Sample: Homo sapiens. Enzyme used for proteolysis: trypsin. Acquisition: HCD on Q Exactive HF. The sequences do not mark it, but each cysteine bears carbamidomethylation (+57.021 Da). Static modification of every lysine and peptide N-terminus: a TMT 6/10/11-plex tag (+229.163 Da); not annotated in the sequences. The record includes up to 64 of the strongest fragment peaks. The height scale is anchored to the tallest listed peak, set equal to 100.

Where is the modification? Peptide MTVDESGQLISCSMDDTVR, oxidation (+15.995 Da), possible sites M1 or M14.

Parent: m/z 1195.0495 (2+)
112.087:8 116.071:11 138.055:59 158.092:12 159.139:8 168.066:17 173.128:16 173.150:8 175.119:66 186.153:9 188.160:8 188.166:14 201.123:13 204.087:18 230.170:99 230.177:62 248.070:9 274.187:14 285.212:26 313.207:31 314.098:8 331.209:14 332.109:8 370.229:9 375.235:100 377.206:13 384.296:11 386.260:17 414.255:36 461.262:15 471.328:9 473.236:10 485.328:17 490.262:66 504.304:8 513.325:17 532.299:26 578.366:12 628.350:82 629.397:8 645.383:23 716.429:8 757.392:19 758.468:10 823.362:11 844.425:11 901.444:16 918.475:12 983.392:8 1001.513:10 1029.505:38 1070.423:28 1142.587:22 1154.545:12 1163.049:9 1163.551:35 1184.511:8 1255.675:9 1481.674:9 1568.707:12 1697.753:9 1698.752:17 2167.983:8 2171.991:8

The assignment to M1 agrees with b1 at 377.206, y9 at 1070.423 and y14 at 1568.707, while the assignment to M14 does not. M1 bears the modification, and the peptide is M[Oxidation]TVDESGQLISCSMDDTVR.

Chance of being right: 0.99
Ion assignments:
| m/z | ion |
|---|---|
| 175.119 | y1 |
| 274.187 | y2 |
| 375.235 | y3 |
| 490.262 | y4 |
| 823.362 | y7 |
| 983.392 | y8 |
| 1070.423 | y9 |
| 1481.674 | y13 |
| 1568.707 | y14 |
| 1697.753 | y15 |
| 377.206 | b1 |
| 158.092 | y1-NH3 |
| 473.236 | y4-NH3 |
| 414.255 | b2-CH4SO |
| 513.325 | b3-CH4SO |
| 628.350 | b4-CH4SO |
| 757.392 | b5-CH4SO |
| 844.425 | b6-CH4SO |
| 901.444 | b7-CH4SO |
| 1029.505 | b8-CH4SO |
| 1142.587 | b9-CH4SO |
| 1255.675 | b10-CH4SO |
| 1163.049 | parent-CH4SO²⁺ |
| 314.098 | int DES-H2O |
| 332.109 | int DES |
| 112.087 | imm R-NH3 |
| 230.170 | cleaved tag |
| 1698.752 | y15 iso1 |